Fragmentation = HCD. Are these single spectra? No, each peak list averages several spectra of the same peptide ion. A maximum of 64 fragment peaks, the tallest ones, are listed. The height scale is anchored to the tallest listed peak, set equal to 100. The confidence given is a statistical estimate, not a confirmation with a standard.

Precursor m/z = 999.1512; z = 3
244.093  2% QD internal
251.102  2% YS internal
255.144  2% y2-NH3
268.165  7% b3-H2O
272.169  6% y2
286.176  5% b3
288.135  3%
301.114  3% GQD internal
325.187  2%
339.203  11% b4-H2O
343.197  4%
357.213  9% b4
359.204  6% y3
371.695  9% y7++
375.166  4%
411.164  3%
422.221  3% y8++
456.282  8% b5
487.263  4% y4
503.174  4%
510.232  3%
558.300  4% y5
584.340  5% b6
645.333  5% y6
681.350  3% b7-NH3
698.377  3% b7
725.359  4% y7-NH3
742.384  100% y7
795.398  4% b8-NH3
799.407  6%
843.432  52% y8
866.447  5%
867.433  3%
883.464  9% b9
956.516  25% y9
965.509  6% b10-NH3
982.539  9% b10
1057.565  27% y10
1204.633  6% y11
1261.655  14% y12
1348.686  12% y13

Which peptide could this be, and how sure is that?
ALTAVQNNAVDSGQDYSGFTLTPSAQSPR (0.99)